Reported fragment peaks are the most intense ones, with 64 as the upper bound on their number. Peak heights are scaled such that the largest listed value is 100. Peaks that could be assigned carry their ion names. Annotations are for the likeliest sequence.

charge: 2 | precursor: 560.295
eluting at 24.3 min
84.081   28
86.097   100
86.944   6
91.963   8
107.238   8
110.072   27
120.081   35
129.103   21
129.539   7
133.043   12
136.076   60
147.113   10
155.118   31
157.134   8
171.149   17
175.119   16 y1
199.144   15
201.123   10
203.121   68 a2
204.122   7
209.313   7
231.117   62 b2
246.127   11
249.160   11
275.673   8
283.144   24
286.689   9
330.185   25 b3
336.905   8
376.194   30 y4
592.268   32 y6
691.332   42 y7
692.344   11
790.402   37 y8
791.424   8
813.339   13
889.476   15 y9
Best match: VMVVVTDGGSR (0.99)
Modified residues: none
Elemental formula: C46H82N14O16S
Calculated monoisotopic mass: 1118.5754 Da
Matched intensity: 39%
Backbone bonds with an ion: 6 of 10
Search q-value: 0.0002
Precursor neutral mass: 1118.575 Da
Order not shown by the fragments: V1-M2, T6-D7, G8-S10

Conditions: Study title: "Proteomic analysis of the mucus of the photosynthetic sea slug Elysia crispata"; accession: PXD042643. Derived from Elysia crispata. Mucus extracted in Tris/urea/SDS buffer, reduced, alkylated, acetone-precipitated; SDS-PAGE, in-gel trypsin digestion; nanoLC (EASY-Spray C18, 120 min gradient) on Q Exactive Orbitrap MS/MS. Experimental condition: material: mucus; time: adult. Digestion enzyme: trypsin. Instrument used: Q Exactive. Fragmentation used: HCD.